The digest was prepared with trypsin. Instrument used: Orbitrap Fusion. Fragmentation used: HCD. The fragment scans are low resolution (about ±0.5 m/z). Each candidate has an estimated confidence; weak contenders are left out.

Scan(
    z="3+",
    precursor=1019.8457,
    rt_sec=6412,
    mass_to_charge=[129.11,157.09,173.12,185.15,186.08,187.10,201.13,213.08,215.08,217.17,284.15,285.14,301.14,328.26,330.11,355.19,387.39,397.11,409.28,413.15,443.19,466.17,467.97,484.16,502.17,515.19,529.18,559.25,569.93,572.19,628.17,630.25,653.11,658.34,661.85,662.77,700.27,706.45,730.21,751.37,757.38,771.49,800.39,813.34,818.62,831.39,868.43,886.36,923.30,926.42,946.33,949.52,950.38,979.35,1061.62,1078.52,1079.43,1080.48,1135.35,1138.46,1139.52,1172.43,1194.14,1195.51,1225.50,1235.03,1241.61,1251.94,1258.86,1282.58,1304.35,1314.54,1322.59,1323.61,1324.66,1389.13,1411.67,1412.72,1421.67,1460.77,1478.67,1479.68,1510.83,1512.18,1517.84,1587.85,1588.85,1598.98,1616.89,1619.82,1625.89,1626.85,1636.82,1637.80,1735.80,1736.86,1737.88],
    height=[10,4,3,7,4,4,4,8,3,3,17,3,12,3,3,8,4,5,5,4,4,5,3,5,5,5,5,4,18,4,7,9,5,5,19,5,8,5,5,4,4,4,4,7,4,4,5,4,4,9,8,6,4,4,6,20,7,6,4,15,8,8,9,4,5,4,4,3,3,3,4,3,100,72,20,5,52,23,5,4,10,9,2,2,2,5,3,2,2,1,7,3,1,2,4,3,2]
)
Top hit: VGDKTTFSLEPDAAFGVPSPDLIQYFSR, confident, 99%
Molecular formula: C140H209N33O44
Calculated mass: 3056.5131 Da
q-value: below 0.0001
Order taken from the database: V1-L9, P11-A14, P20-D21, F26-R28
Ions assigned: a(2) = 129.11; y(3) = 409.28; b(5)-17 = 484.16; y(9)^2 = 569.93; y(4) = 572.19; y(11)^2 = 661.85; y(5) = 700.27; b(17)^2 = 868.43; y(7) = 926.42; b(9) = 949.52; b(9) isotope = 950.38; b(10) = 1078.52; b(10) isotope = 1079.43; y(9) = 1138.46; y(9) isotope = 1139.52; y(10) = 1225.50; y(11) = 1322.59; y(11) isotope = 1323.61; y(12) = 1421.67; y(13)-18 = 1460.77; y(13) = 1478.67; y(14) = 1625.89; y(14) isotope = 1626.85; b(16) = 1636.82; b(17) = 1735.80; b(17) isotope = 1736.86